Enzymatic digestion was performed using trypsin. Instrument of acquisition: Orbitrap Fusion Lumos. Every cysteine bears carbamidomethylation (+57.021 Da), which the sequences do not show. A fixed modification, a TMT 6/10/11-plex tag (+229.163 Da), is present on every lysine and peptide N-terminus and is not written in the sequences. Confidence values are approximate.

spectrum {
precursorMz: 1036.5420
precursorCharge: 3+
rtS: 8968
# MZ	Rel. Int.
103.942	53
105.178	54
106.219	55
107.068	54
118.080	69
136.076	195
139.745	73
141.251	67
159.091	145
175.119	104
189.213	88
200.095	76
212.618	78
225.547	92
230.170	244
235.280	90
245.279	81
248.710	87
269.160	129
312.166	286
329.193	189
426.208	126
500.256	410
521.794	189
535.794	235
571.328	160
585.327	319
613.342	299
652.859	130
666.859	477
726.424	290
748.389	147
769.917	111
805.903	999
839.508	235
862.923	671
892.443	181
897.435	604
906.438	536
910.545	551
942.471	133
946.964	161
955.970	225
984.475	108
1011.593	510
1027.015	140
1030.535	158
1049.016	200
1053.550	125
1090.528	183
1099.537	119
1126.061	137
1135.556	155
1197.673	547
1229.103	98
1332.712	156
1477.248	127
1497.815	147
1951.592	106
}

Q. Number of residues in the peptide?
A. Residues: 26.

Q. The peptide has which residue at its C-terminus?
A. Arginine (R).

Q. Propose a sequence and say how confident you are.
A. GGALRQEEVYYDNSVWTALLLGNPGR
Probability correct: 99%
Also possible: none

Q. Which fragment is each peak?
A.
* 805.903 = b12^2
* 862.923 = b13^2
* 897.435 = b14-H2O^2
* 910.545 = y9
* 1197.673 = y11
* 906.438 = b14^2
* 1011.593 = y10
* 666.859 = b10^2
* 500.256 = y5
* 585.327 = b9^2
* 613.342 = y6
* 726.424 = y7
* 312.166 = y3-NH3
* 230.170 = cleaved tag
* 535.794 = b8^2
* 839.508 = y8
* 955.970 = b15^2
* 1049.016 = b16^2
* 136.076 = Y immonium
* 329.193 = y3
* 1090.528 = b17-H2O^2
* 946.964 = b15-H2O^2
* 1030.535 = p-H2O^3
* 1332.712 = b10
* 748.389 = b11^2
* 1497.815 = y14
* 159.091 = W immonium
* 1126.061 = b18-H2O^2
* 426.208 = y4-NH3
* 1053.550 = b8-NH3
* 1099.537 = b17^2
* 175.119 = y1

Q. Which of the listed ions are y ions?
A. y1, y3, y5, y6, y7, y8, y9, y10, y11 and y14.